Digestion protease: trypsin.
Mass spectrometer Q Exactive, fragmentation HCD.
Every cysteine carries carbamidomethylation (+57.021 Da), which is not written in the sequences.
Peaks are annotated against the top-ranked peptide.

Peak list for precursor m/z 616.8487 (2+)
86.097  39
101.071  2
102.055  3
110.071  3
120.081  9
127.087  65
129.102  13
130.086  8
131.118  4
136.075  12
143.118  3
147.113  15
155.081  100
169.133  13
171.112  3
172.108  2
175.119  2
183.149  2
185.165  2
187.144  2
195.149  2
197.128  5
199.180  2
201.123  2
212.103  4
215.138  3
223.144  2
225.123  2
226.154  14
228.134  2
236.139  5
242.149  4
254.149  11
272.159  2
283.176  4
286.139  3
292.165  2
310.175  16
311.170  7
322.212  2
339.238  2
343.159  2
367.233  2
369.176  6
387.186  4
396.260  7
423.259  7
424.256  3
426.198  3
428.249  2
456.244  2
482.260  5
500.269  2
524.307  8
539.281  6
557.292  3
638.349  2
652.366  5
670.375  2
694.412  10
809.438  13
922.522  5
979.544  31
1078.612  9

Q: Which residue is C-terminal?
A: Lysine [K].

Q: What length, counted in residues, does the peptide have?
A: The peptide has 12 residues.

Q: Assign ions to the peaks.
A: 147.11 y1, 310.18 y2, 423.26 y3, 524.31 y4, 694.41 y6, 809.44 y7, 922.52 y8, 979.54 y9, 1078.61 y10, 155.08 b2, 254.15 b3, 311.17 b4, 424.26 b5, 539.28 b6, 129.10 y1-H2O, 130.09 y1-NH3, 292.17 y2-H2O, 236.14 b3-H2O, 127.09 a2, 226.15 a3, 283.18 a4, 396.26 a5, 143.12 int GL-CO, 169.13 int PV-CO, 171.11 int GL, 187.14 int LT-CO, 197.13 int PV, 215.14 int LT, 272.16 int GLT, 286.14 int GLD, 343.16 int GLDG, 367.23 int PVGL, 387.19 int DGLT, 482.26 int PVGLD, 86.10 L/I immonium, 136.08 Y immonium

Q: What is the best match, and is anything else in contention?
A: GPVGLDGLTIYK [high]

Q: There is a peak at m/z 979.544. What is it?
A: m/z 979.544 is labelled y9, which refers to the last 9 residues (GLDGLTIYK), charge 1+.

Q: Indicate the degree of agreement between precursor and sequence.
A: Against the calculated m/z of 616.8479, the error is +1.3 ppm.

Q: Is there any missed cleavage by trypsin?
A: No missed cleavages.

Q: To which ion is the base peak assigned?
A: m/z 155.081 is assigned as b2, that is, the first 2 residues (GP), charge 1+.